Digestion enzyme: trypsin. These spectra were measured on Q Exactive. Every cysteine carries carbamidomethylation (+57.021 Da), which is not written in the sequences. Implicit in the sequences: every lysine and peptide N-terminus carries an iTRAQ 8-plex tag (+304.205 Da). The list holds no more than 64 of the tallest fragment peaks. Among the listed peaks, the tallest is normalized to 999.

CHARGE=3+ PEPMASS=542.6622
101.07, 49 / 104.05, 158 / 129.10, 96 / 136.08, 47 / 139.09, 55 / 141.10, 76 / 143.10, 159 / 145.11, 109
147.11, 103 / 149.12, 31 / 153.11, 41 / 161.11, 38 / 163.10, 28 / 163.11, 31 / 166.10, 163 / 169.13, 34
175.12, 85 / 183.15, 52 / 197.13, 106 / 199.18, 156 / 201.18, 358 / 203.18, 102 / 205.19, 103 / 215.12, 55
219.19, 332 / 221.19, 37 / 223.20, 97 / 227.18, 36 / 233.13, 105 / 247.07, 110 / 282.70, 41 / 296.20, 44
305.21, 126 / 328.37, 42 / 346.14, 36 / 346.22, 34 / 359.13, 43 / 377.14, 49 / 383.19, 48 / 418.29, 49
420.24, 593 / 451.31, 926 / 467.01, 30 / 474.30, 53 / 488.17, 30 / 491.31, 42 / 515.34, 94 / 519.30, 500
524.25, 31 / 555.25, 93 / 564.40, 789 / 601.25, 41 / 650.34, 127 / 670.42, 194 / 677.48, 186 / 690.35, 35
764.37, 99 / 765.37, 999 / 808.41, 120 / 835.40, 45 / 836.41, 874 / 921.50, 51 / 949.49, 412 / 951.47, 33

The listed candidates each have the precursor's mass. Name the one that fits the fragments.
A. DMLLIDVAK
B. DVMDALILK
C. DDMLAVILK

B
Ion types: b and y; matched: 2 for A, 10 for B and 6 for C.

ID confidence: secure
Peaks accounted for:
Imm-M: 104.05
internal LI-CO: 199.18
internal LI: 227.18
internal MD: 247.07
y2^2: 282.70
cleaved tag: 305.21
internal VMD: 346.14
b1: 420.24
y1: 451.31
a2: 491.31
b2: 519.30
y2: 564.40
b3: 650.34
y3: 677.48
b4: 765.37
a5: 808.41
b5: 836.41
a6: 921.50
b6: 949.49